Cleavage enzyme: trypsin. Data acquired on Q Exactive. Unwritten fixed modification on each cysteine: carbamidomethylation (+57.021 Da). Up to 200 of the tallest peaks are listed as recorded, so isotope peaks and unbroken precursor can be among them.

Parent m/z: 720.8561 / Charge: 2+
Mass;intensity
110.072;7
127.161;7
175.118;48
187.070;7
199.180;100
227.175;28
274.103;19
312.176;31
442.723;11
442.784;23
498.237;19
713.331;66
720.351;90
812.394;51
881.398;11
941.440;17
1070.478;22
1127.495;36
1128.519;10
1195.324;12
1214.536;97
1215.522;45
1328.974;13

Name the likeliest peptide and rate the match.
LLSGEEVNTGEHR [0.99]

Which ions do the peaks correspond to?
a2+	199.180
y11+	1214.536
y6+	713.331
y7+	812.394
y1+	175.118
y10+	1127.495
y2+	312.176
b2+	227.175
y9+	1070.478
internal-SGE	274.103
y4+	498.237
y8+	941.440
H immonium	110.072
internal-GE	187.070

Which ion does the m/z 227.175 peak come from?
The peak at m/z 227.175 comes from b2+, that is, the first 2 residues (LL), charge 1+.

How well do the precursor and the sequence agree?
A theoretical m/z of 720.8575 puts the error at -2.0 ppm.

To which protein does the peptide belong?
Glucose-6-phosphate isomerase (pgi, A0AA87TEM5, Treponema medium), residues 79 to 91.

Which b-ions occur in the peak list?
b2.